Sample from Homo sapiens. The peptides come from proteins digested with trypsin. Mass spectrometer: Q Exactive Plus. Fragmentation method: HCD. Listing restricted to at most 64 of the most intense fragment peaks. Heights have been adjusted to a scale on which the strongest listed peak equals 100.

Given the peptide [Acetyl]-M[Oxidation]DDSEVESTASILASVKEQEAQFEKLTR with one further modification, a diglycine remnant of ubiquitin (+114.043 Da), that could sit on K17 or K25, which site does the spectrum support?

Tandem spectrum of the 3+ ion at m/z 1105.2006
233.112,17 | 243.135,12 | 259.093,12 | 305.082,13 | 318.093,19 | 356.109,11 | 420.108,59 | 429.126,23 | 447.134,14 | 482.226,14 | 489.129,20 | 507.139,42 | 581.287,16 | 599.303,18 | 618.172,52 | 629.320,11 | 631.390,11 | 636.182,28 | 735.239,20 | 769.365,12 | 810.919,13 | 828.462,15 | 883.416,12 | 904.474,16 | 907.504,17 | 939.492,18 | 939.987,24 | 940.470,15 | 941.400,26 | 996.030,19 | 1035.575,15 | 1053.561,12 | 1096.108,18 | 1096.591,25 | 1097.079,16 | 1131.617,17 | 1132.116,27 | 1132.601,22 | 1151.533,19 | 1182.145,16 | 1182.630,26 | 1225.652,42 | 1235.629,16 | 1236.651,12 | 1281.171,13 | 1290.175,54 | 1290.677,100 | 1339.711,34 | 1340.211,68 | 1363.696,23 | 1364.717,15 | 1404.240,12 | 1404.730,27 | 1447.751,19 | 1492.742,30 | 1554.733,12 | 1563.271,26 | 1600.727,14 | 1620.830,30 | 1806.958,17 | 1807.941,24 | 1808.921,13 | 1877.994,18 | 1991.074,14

Looking at y6 at 907.504, y10 at 1363.696 and y11 at 1492.742, the match is with K25, not with K17. With the modification at K25, the peptide reads [Acetyl]-M[Oxidation]DDSEVESTASILASVKEQEAQFEK[GG]LTR.

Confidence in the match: 0.99
Fragment matches: 631.390 = y4, 907.504 = y6, 1035.575 = y7, 1235.629 = y9, 1363.696 = y10, 1492.742 = y11, 1620.830 = y12, 810.919 = y12++, 1806.958 = y14, 1877.994 = y15, 939.492 = y15++, 1991.074 = y16, 996.030 = y16++, 1096.108 = y18++, 1131.617 = y19++, 1182.145 = y20++, 1225.652 = y21++, 1290.175 = y22++, 1339.711 = y23++, 1404.240 = y24++, 1447.751 = y25++, 305.082 = b2, 420.108 = b3, 507.139 = b4, 636.182 = b5, 735.239 = b6, 1281.171 = y22-H2O++, 356.109 = b3-CH4SO, 489.129 = b4-H2O, 618.172 = b5-H2O, 318.093 = internal DDS, 447.134 = internal DDSE, 939.987 = y15++ isotope, 1132.116 = y19++ isotope, 1290.677 = y22++ isotope, 1340.211 = y23++ isotope, 1404.730 = y24++ isotope